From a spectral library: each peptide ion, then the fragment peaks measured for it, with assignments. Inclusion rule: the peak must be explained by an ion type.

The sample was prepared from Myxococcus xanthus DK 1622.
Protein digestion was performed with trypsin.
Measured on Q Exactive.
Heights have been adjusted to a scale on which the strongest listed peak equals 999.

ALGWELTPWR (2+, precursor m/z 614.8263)
<peaks>
86.0971  999 [immonium L/I]
102.0554  90 [immonium E]
112.0873  19 [immonium R-17]
143.1177  26 [int. LG-28]
157.1337  479 [a_2]
159.0916  351 [immonium W]
171.1125  26 [int. LG]
175.1192  195 [y_1]
185.1284  233 [b_2]
187.1436  56 [int. LT-28]
197.1278  20 [int. LT-18]
215.1392  105 [int. LT]
216.1132  103 [int. GW-28]
242.1496  66 [b_3]
243.1338  62 [int. EL]
244.1082  186 [int. GW]
316.1276  21 [int. WE]
373.1503  52 [int. GWE]
441.2238  49 [y_3-17]
458.2494  176 [y_3]
559.2975  157 [y_4]
672.3823  240 [y_5]
801.4246  297 [y_6]
987.5046  60 [y_7]
1044.5277  324 [y_8]
</peaks>
Confidence: secure, 99%

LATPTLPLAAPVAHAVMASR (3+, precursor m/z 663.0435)
<peaks>
143.1181  71 [int. VA-28]
157.1337  301 [a_2]
169.1343  93 [int. PV-28]
171.1130  240 [int. VA]
173.0922  111 [int. AT]
175.1190  263 [y_1]
181.0972  429 [int. TP-18]
183.1492  300 [int. LP-28]
185.1286  450 [b_2]
187.1446  83 [int. TL-28]
197.1287  86 [int. PV]
199.1078  352 [int. TP]
211.1444  218 [int. LP]
215.1392  77 [int. TL]
268.1652  79 [b_3-18]
282.1448  141 [int. TPT-18]
282.1812  461 [int. PLA]
286.1758  142 [b_3]
294.1813  254 [int. PTL-18]
300.1548  102 [int. TPT]
312.1901  101 [int. PTL]
353.2191  396 [int. PLAA]
386.2023  121 [y_7(2+)]
421.7182  73 [y_8(2+)]
464.2323  70 [y_4]
519.7798  354 [y_10(2+)]
555.2960  118 [y_11(2+)]
563.2938  144 [y_5]
579.3523  84 [b_6-18]
590.8160  213 [y_12(2+)]
634.3360  221 [y_6]
647.3583  102 [y_13(2+)]
695.8845  884 [y_14(2+)]
752.4200  94 [y_15(2+)]
771.3942  215 [y_7]
842.4299  160 [y_8]
1038.5513  999 [y_10]
1109.5859  190 [y_11]
1180.6224  174 [y_12]
1390.7684  189 [y_14]
</peaks>
Confidence: secure, 99%